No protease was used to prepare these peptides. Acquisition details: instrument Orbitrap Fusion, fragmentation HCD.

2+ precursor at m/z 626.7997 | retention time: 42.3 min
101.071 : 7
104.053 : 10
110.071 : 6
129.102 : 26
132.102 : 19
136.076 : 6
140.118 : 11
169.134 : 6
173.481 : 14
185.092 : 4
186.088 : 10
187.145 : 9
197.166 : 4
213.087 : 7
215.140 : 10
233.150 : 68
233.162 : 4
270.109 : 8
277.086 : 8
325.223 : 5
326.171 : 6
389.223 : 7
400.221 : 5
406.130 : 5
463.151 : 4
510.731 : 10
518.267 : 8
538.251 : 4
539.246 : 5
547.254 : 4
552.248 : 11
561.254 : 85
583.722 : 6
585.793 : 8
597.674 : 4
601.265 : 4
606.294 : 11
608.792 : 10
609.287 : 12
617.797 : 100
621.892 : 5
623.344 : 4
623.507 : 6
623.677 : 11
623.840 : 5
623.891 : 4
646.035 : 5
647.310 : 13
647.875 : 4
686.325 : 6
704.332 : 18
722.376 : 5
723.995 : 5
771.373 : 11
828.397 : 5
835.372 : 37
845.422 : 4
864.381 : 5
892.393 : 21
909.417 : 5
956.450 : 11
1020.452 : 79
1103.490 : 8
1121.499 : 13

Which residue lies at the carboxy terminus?
Leucine or isoleucine (L/I).

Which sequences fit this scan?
{"KIM(ox)EEGMGQTI": 0.99}

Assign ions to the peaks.
132.102 y1 | 233.150 y2 | 606.294 y6 | 864.381 y8 | 389.223 b3 | 518.267 b4 | 647.310 b5 | 704.332 b6 | 835.372 b7 | 892.393 b8 | 1020.452 b9 | 510.731 b9++ | 1121.499 b10 | 561.254 b10++ | 215.140 y2-H2O | 400.221 y4-H2O | 325.223 b3-CH4SO | 686.325 b6-H2O | 771.373 b7-CH4SO | 828.397 b8-CH4SO | 956.450 b9-CH4SO | 1103.490 b10-H2O | 552.248 b10-H2O++ | 617.797 parent-H2O++ | 186.088 internal-GQ | 277.086 internal-M(ox)E | 406.130 internal-M(ox)EE | 463.151 internal-M(ox)EEG | 101.071 Imm-Q | 104.053 Imm-M

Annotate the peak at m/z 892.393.
m/z 892.393 = b8; the first 8 residues (KIMEEGMG), charge 1+.

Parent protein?
E3 ubiquitin-protein ligase ARIH1 (ARIH1, Q9Y4X5), residues 219 to 229.

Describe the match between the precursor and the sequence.
Error in ppm: +0.7 (calculated m/z 626.7992).

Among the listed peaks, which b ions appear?
b3, b4, b5, b6, b7, b8, b9 and b10.